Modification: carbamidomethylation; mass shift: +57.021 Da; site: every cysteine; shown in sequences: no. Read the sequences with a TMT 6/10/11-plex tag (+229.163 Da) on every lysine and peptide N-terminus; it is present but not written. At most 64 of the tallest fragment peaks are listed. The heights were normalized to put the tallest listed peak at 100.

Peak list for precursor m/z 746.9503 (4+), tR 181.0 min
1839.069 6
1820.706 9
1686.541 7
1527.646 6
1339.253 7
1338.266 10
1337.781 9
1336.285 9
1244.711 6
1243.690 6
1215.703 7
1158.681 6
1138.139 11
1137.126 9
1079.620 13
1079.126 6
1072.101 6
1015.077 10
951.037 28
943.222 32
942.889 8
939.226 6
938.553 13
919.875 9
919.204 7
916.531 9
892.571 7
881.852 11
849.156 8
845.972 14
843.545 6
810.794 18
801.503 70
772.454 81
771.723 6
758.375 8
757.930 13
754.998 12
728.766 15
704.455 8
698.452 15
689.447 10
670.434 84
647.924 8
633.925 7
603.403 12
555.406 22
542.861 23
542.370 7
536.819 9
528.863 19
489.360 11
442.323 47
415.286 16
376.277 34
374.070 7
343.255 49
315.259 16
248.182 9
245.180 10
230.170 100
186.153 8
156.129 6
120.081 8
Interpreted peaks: Imm-F = 120.08 | intact tag = 230.17 | y_2²⁺ = 245.18 | a_1 = 315.26 | b_1 = 343.26 | y_1 = 376.28 | int(GK) = 415.29 | b_2 = 442.32 | y_2 = 489.36 | y_7²⁺ = 536.82 | b_6²⁺ = 542.86 | b_3 = 555.41 | y_3 = 603.40 | b_8²⁺ = 647.92 | b_4 = 670.43 | b_9-H2O²⁺ = 689.45 | b_9²⁺ = 698.45 | y_4 = 704.46 | b_15³⁺ = 728.77 | b_10²⁺ = 755.00 | y_16³⁺ = 772.45 | y_5 = 801.50 | y_17³⁺ = 810.79 | y_12²⁺ = 845.97 | y_6 = 916.53 | y_14²⁺ = 951.04 | y_17²⁺ = 1215.70
Best candidate: LVIN[Deamidated]GKPITIFQERDPTNIK (prob. 99%)
Modified residues: deamidation on N4; Formula: C128[13C]12H233N30[15N]3O37; Monoisotopic mass: 2983.7679 Da; Matched intensity: 69%; Backbone bonds with an ion: 15 of 19

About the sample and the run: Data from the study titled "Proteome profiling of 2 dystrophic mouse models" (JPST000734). Species sampled: Mus musculus. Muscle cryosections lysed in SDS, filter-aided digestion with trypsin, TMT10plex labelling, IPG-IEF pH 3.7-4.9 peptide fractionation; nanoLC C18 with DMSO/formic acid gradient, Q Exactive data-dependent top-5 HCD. Experimental condition: strain: C57BL/6 background; material: tibialis anterior muscle; health: mixed: healthy and Duchenne muscular dystrophy models; time: 16 weeks of age; multiplexed genotypes: wild type, mdx, mdx52 (3 mice each). Proteins were cut into peptides with trypsin. The measurements used Q Exactive as the mass spectrometer and HCD for fragmentation.